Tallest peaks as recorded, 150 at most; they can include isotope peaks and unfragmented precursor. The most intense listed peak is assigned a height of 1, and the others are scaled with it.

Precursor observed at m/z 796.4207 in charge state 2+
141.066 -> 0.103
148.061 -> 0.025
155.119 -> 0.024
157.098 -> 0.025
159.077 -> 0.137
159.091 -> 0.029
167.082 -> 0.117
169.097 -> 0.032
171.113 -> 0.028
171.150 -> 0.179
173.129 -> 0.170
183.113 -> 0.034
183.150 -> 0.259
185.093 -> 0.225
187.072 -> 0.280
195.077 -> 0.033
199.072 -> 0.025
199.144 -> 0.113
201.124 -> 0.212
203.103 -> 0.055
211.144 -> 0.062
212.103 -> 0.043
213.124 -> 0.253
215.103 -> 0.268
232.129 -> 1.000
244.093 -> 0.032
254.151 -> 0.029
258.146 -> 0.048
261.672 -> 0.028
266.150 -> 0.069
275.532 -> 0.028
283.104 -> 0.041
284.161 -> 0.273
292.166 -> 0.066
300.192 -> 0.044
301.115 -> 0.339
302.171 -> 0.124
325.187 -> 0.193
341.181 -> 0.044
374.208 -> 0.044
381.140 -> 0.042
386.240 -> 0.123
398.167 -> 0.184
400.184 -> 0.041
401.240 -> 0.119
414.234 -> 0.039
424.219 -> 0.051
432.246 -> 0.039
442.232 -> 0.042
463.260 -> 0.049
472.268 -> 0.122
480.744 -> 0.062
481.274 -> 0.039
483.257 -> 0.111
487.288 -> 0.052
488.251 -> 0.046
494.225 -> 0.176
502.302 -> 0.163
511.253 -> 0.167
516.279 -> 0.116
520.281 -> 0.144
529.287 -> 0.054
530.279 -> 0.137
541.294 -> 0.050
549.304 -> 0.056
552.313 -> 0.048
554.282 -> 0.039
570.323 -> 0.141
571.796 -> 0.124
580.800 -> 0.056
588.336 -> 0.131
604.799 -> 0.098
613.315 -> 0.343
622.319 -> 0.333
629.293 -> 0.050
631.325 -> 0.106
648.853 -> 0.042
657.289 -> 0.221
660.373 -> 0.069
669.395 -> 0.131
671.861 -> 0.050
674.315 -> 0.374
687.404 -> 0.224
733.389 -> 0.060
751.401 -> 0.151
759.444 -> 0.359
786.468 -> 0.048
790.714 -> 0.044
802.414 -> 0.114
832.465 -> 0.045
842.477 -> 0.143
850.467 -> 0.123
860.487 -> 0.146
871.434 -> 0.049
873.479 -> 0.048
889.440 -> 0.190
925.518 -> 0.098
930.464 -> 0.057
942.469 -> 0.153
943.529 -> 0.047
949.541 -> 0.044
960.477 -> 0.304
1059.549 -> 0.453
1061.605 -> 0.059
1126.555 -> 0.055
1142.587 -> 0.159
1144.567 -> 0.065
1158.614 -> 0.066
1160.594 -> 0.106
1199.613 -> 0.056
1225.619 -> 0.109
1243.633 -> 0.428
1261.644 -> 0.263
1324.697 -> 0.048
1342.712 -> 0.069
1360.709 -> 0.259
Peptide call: GENPIYKSAVTTVVN
Probability: 0.99
Next best: none close
Elemental formula: C70H114N18O24
Precursor mass error: +0.9 ppm
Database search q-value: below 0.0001
From protein: Integrin beta-1 (Itgb1, P09055)
Protein's organism: Mus musculus
Measured neutral mass: 1590.827 Da
Peaks accounted for: 232.13 y2; 1059.55 b10; 1243.63 b12-H2O; 674.32 b6; 301.12 b3; 622.32 b12-H2O++; 960.48 b9; 187.07 b2; 284.16 int(VTT-H2O); 215.10 y2-NH3; 1261.64 b12; 183.15 int(PI-CO); 1360.71 b13; 185.09 int(TT-H2O); 657.29 b6-NH3; 201.12 int(VT); 325.19 int(NPI); 889.44 b8; 398.17 b4; 171.15 int(VV-CO); 494.23 b5-NH3; 173.13 int(VT-CO); 511.25 b5; 502.30 int(PIYK); 1142.59 b11-H2O; 942.47 b9-H2O; 159.08 a2; 530.28 b10++; 571.80 b11-H2O++; 302.17 int(VTT); 386.24 int(KSAV); 401.24 int(VTTV); 802.41 b7; 199.14 int(VV); 483.26 a5; 631.33 b12++; 1160.59 b11; 660.37 int(PIYKSA); 1342.71 b13-H2O; 292.17 int(YK); 211.14 int(PI); 480.74 b9++; 580.80 b11++; 203.10 int(TT); 541.29 y10++; 671.86 b13-H2O++; 871.43 b8-H2O; 258.15 int(SAV); 488.25 int(NPIY); 300.19 int(TVV); 374.21 int(PIY); 212.10 int(NP); 381.14 b4-NH3; 283.10 b3-H2O; 432.25 y4; 414.23 y4-H2O; 183.11 int(VT-H2O); 244.09 int(EN); 171.11 int(AV)

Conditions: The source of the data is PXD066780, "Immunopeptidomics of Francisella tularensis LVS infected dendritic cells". The study identifies MHC class II peptides from Francisella tularensis presented by mouse bone marrow-derived dendritic cells infected with the LVS strain or its dsbA deletion mutant, with lipopolysaccharide-stimulated uninfected cells as controls. It also compares the proteomes of in vitro cultured LVS and LVS dsbA mutant bacteria by label-free quantitation. MHC-II (I-Ab) complexes were immunoprecipitated with Y-3P antibody, acid-eluted and cleaned by SCX and C18 solid-phase extraction. Bacterial pellets were lysed in SDC and digested with Lys-C/trypsin. Nano-LC C18 reversed phase with positive-mode HCD DDA on a Q Exactive. No protease step here; the peptides were measured undigested. Which instrument? Q Exactive.